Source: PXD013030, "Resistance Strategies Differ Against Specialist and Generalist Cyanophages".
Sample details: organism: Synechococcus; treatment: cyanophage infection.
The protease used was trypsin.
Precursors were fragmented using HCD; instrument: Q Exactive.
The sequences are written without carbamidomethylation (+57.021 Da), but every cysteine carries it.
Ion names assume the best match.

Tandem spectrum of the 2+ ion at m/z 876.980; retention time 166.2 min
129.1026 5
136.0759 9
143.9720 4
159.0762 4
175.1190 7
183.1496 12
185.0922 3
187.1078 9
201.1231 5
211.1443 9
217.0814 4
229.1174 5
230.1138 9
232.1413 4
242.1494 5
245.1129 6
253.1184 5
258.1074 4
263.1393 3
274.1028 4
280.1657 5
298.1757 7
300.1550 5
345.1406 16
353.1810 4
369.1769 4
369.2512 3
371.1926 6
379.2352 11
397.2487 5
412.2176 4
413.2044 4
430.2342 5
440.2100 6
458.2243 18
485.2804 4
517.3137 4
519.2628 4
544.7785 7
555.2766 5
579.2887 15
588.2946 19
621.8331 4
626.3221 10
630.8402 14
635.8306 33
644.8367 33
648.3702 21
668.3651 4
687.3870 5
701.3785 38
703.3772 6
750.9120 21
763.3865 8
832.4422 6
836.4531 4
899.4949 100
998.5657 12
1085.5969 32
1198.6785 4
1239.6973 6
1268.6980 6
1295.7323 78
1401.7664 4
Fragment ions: internal TG = 159.0762, y1 = 175.1190, internal PI-28 = 183.1496, internal SV = 187.1078, a2 = 201.1231, internal PI = 211.1443, internal DT = 217.0814, b2 = 229.1174, internal TGA = 230.1138, y2 = 232.1413, internal GEA = 258.1074, internal DTG = 274.1028, internal PIS-18 = 280.1657, internal PIS = 298.1757, internal DTGA = 345.1406, b4-18 = 369.1769, b5-18 = 440.2100, b5 = 458.2243, y5 = 517.3137, b6 = 555.2766, y13^2+ = 648.3702, b7 = 668.3651, y7 = 703.3772, b9-18 = 836.4531, y9 = 899.4949, y10 = 998.5657, y11 = 1085.5969, y12 = 1198.6785, y13 = 1295.7323
Rank 1: IDTGAPISVPVGEATLGR (weak) / LDTGAPISVPVGEATLGR (weak)
These differ only by I and L, which have the same mass.